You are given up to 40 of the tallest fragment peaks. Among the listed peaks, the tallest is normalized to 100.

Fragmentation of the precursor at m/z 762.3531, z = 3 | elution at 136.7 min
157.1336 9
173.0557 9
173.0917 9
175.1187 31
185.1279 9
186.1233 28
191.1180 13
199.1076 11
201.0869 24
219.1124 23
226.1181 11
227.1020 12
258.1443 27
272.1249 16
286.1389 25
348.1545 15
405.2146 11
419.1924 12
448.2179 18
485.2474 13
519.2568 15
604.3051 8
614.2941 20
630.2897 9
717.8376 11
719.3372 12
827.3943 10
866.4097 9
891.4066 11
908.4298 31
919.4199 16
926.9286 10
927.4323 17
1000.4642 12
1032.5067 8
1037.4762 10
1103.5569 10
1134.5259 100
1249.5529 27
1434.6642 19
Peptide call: N[+0.9840]GIFAEAFGKDPEFFEFYR - very likely
Elemental formula: C110H145N23O31
Monoisotopic mass: 2284.0477 Da
Error: -4.5 ppm
Matched intensity: 76%
Bonds covered: 11 of 18
Protein: Protein HflC (hflC, Q5LTT2)
Location: 237-255
Organism: Ruegeria pomeroyi
Neutral mass: 2284.037 Da
Residues whose order the peaks leave open: N1-G2, E6-F8, G9-K10, E13-F15, F17-Y18
Assigned peaks:
175.1187  y1 +R
485.2474  y3 +FY
614.2941  y4 +E
1037.4762  y7 +EFF
1134.5259  y8 +P
1249.5529  y9 +D
1434.6642  y11 +GK
717.8376  y11++
891.4066  y14++ +EAF
926.9286  y15++ +A
1000.4642  y16++ +F
173.0557  b2 +N[+0.9840]G
286.1389  b3 +I
258.1443  a3
173.0917  int AE-CO
186.1233  int GK
191.1180  int FA-CO
199.1076  int PE-CO
201.0869  int AE
219.1124  int FA
227.1020  int PE
272.1249  int AEA
348.1545  int FAE
419.1924  int FAEA
448.2179  int FGKD
927.4323  y15++ isotope

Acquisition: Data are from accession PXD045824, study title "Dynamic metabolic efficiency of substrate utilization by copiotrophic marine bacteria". Species listed for the study: Alteromonas macleodii and Ruegeria pomeroyi DSS-3. The sample: strain: DSS-3; material: cells; medium: acetate. The enzyme used for digestion was trypsin. Instrument: Orbitrap Fusion.